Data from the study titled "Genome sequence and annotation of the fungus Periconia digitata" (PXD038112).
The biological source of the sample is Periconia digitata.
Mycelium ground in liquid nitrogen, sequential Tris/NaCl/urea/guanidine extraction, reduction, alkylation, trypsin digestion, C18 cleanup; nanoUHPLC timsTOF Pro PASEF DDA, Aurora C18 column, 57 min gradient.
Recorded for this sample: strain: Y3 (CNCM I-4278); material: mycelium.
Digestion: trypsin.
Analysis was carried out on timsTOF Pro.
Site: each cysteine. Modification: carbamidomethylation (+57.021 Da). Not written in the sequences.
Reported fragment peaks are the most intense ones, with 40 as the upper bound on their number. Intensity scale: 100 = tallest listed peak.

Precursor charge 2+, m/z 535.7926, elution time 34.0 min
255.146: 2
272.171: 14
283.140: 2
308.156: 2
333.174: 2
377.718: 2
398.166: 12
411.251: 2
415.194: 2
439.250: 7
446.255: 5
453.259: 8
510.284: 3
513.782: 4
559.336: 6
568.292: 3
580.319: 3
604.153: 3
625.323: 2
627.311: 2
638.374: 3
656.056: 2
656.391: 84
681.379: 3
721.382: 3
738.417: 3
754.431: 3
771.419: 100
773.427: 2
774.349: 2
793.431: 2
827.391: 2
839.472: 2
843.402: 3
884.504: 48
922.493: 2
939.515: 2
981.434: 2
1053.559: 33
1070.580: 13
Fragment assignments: 333.17 is y3 +EGK; 446.26 is y4 +L; 559.34 is y5 +L; 656.39 is y6 +P; 771.42 is y7 +D; 884.50 is y8 +L; 415.19 is b3 +WLD; 625.32 is b5 +PL; 738.42 is b6 +L; 638.37 is y6-H2O; 272.17 is a2; 1070.58 is parent; 439.25 is internal LDPL; 510.28 is internal PLLEG
Interpretation: WLDPLLEGK
Posterior probability: 99%
PTMs: none
Elemental formula: C51H79N11O14
Theoretical neutral mass: 1069.5808 Da
Explained intensity: 73%
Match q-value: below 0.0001
Protein: Acyl-CoA dehydrogenase NM domain-like protein (PDIGIT_LOCUS6283, A0A9W4XLT6)
Precursor neutral mass: 1069.571 Da
Order not shown by the fragments: E7-K9